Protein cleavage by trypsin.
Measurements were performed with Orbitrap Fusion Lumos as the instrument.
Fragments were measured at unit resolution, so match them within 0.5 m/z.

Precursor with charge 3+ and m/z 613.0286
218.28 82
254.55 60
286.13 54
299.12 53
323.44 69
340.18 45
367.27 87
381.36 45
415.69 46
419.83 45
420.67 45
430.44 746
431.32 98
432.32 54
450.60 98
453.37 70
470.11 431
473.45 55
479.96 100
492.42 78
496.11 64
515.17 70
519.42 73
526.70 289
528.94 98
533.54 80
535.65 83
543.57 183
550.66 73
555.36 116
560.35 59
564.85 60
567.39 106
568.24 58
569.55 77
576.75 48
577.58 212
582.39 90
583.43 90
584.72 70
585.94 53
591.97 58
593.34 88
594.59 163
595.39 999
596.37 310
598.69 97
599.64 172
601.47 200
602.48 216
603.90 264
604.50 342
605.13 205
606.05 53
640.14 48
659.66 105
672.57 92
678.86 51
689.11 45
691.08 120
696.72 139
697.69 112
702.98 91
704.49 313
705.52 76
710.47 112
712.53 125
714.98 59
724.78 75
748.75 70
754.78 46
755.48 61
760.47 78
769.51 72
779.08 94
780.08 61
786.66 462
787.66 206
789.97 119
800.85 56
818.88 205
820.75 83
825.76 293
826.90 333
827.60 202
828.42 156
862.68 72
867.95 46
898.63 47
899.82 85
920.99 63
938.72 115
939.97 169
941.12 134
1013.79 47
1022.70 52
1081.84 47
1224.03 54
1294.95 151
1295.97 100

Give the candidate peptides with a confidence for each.
AIVDSILILINEIPDAK, 99%

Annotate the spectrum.
y2: 218.28
y4: 430.44
y4 isotope: 431.32
y8++: 450.60
b9++: 470.11
b10++: 526.70
y5: 543.57
b11++: 583.43
b6: 599.64
y6: 672.57
b13++: 704.49
b7: 712.53
y7: 786.66
y7 isotope: 787.66
b8: 825.76
y15++: 826.90
y8: 899.82
b9: 938.72
b12: 1294.95
b12 isotope: 1295.97

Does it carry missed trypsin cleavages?
No, none.

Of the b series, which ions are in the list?
b6, b7, b8, b9, b10, b11, b12 and b13.